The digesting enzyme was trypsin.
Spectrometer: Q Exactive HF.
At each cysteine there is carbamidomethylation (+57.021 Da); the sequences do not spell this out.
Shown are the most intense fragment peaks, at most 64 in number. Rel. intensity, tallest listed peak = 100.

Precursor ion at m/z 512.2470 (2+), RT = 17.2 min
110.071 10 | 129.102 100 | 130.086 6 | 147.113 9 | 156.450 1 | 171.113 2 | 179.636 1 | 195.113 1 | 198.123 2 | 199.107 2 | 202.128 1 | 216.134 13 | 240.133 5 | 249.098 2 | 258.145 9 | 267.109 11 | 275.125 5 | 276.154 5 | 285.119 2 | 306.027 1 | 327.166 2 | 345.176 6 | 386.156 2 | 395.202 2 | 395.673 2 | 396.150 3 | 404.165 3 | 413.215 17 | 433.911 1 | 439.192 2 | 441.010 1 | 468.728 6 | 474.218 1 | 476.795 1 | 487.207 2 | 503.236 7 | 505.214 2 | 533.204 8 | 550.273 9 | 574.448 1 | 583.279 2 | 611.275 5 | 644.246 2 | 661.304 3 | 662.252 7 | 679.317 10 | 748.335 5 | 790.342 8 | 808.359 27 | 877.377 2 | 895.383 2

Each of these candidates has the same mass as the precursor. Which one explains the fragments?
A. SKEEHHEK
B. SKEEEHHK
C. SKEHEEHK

SKEEHHEK, listed as A. Matched ions (b and y): 14 for A, 10 for B and 10 for C.

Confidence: very strong, 99%
Peak identities: 147.113 y1 | 276.154 y2 | 413.215 y3 | 550.273 y4 | 679.317 y5 | 808.359 y6 | 468.728 y7^2 | 216.134 b2 | 345.176 b3 | 474.218 b4 | 611.275 b5 | 748.335 b6 | 877.377 b7 | 439.192 b7^2 | 129.102 y1-18 | 130.086 y1-17 | 258.145 y2-18 | 395.202 y3-18 | 661.304 y5-18 | 790.342 y6-18 | 395.673 y6-18^2 | 198.123 b2-18 | 199.107 b2-17 | 327.166 b3-18 | 583.279 a5 | 503.236 prec-18^2 | 249.098 internal EH-18 | 267.109 internal EH | 275.125 internal HH | 386.156 internal EHH-18 | 396.150 internal EEH | 404.165 internal EHH | 110.071 imm(H)